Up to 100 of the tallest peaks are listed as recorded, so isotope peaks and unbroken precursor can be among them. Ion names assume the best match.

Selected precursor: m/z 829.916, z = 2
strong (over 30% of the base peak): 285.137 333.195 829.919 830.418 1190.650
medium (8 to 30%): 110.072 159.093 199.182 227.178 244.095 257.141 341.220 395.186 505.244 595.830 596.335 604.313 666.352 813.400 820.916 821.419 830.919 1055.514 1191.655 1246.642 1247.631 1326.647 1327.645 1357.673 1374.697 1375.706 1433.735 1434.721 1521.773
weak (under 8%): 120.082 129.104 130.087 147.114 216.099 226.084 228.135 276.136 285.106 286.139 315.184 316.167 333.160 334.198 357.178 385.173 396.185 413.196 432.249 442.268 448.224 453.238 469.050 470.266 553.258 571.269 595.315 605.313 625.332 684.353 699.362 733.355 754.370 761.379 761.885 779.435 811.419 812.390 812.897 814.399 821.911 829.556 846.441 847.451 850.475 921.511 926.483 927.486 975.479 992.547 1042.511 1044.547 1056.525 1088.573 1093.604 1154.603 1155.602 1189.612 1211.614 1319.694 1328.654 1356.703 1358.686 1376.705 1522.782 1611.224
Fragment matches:
y1 +K: 147.11
y2 +W: 333.20
y3 +D: 448.22
y4 +G: 505.24
y5 +V: 604.31
y6 +E: 733.36
y7 +L: 846.44
y8 +E: 975.48
y9 +L: 1088.57
y10 +T: 1189.61
y10(2+): 595.32
y11 +G: 1246.64
y12 +Q: 1374.70
y13 +F: 1521.77
y13(2+): 761.38
b2 +HF: 285.14
b3 +Q: 413.20
b5 +GT: 571.27
b6 +L: 684.35
b7 +E: 813.40
b8 +L: 926.48
b9 +E: 1055.51
b10 +V: 1154.60
b11 +G: 1211.61
b12 +D: 1326.65
y1-18: 129.10
y1-17: 130.09
y2-18: 315.18
y2-17: 316.17
y12-18: 1356.70
y12-17: 1357.67
b3-18: 395.19
b5-18: 553.26
a2: 257.14
precursor-18(2+): 820.92
precursor(2+): 829.92
int. FQ: 276.14
int. EVG: 286.14
int. FQG: 333.16
immonium H: 110.07
immonium F: 120.08
immonium W: 159.09
y2 13C: 334.20
y5 13C: 605.31
y13(2+) 13C: 761.89
b7 13C: 814.40
precursor-18(2+) 13C: 821.42
precursor(2+) 13C: 830.42
precursor(2+) 13C2: 830.92
y7 13C: 847.45
b8 13C: 927.49
b9 13C: 1056.53
b10 13C: 1155.60
b12 13C: 1327.65
b12 13C2: 1328.65
y12-17 13C: 1358.69
y12 13C: 1375.71
y12 13C2: 1376.71
y13 13C: 1522.78
Leading candidate: HFQGTLELEVGDWK (firm, 99%)
Modified residues: none
Matched intensity: 66%
From protein: Transmembrane protein 62 (TMEM62, Q0P6H9)
Protein's organism: Homo sapiens
Precursor neutral mass: 1657.817 Da
Order not fixed by the main ion series: none

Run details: The sample comes from Homo sapiens. The protease here was trypsin. The data were collected using HCD fragmentation.